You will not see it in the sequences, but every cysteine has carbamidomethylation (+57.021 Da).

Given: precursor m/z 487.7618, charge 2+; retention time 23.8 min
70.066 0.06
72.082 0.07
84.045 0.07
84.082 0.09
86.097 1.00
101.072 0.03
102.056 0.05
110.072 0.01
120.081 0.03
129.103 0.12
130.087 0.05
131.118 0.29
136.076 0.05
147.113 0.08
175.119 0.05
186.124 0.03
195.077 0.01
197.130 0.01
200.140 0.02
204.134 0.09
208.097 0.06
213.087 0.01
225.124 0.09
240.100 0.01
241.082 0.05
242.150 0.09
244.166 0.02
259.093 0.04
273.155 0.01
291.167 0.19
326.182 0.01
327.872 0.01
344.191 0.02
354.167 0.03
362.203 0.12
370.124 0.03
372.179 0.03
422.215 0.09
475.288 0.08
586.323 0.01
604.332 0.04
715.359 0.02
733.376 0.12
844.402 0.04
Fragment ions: y1 147.11, y2 204.13, y3 291.17, y4 362.20, y5 475.29, y6 604.33, y7 733.38, b2 242.15, y1-H2O 129.10, y1-NH3 130.09, y2-H2O 186.12, y3-H2O 273.16, y4-H2O 344.19, y6-H2O 586.32, y7-H2O 715.36, y8-NH3 844.40, y8-H2O++ 422.22, b2-NH3 225.12, b3-NH3 354.17, int EE-H2O 241.08, int EE 259.09, int EEL 372.18, E-H2O immonium 84.05, K-NH3 immonium 84.08, L/I immonium 86.10, Q immonium 101.07, E immonium 102.06
Putative peptide: LQEELASGK, probability 0.99
Mods: none
Monoisotopic mass: 973.5080 Da
Error: +1.0 ppm
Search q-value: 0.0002
Neutral mass: 973.509 Da
Order not fixed by the main ion series: L1-Q2

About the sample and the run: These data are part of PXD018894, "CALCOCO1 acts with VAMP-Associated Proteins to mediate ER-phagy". The sample was prepared from Homo sapiens. Proteins were subjected to digestion with trypsin. MS2 spectra: HCD, acquired on Q Exactive.